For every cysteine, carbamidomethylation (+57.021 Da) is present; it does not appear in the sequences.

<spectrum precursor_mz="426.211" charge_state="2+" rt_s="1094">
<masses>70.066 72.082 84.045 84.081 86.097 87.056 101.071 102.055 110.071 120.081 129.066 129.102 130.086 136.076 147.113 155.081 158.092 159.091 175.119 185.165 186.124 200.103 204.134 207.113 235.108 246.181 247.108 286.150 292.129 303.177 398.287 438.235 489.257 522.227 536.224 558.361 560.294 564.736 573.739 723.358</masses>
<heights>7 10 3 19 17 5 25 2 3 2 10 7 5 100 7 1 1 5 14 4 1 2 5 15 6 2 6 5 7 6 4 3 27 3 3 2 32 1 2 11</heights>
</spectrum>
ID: GAYAWQR
Estimated confidence: 99%
Bond coverage: 5 of 6
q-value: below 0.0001
Protein: Lipoprotein (MXAN_0659, Q1DEJ6)
Protein positions: 476-482
Taxon: Myxococcus xanthus
Assignments: 84.045: imm Q-NH3 | 101.071: a2 | 129.066: b2 | 136.076: imm Y | 158.092: y1-NH3 | 159.091: imm W | 175.119: y1 | 207.113: internal-AY-CO | 235.108: internal-AY | 286.150: y2-NH3 | 292.129: b3 | 303.177: y2 | 489.257: y3 | 560.294: y4 | 723.358: y5

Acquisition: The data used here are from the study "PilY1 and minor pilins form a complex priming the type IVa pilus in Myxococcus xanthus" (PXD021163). Sample: Myxococcus xanthus DK 1622. Recorded for this sample: strain: DK1622 derivative. Digestion was done with trypsin. The instrument was Q Exactive.